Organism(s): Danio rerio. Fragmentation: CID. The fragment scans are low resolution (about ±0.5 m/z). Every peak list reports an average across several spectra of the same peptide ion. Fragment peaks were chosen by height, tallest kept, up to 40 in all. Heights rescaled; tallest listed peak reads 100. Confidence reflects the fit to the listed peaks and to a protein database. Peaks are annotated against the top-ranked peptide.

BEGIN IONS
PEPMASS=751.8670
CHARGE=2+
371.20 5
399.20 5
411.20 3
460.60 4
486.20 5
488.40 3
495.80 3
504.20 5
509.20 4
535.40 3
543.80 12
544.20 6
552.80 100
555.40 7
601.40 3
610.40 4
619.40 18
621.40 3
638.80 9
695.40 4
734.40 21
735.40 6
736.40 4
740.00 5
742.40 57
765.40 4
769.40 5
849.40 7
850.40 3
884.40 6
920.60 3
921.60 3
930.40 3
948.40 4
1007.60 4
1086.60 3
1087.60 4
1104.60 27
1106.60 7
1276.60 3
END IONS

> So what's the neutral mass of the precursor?
1501.719 Da = 2 × (m/z − 1.00728).

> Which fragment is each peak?
m/z 488.40: y4
m/z 619.40: y5 +M
m/z 734.40: y6 +D
m/z 849.40: y7 +D
m/z 920.60: y8 +A
m/z 1007.60: y9 +S
m/z 1104.60: y10 +P
m/z 552.80: y10^2
m/z 610.40: y11^2 +D
m/z 1276.60: y12 +G
m/z 638.80: y12^2
m/z 695.40: y13^2 +L
m/z 769.40: b8
m/z 884.40: b9 +D
m/z 1087.60: y10-NH3
m/z 543.80: y10-H2O^2
m/z 371.20: a4
m/z 555.40: a6
m/z 742.40: parent-H2O^2
m/z 735.40: y6 iso1
m/z 850.40: y7 iso1

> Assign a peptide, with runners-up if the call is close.
ILGDPSADDMANKR
Assignment confidence: confident

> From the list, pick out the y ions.
y4, y5, y6, y7, y8, y9, y10, y11, y12 and y13.

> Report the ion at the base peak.
You are looking at y10^2 at m/z 552.80, which corresponds to the last 10 residues (PSADDMANKR), charge 2+.

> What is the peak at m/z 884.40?
m/z 884.40, ion b9, the first 9 residues (ILGDPSADD), charge 1+.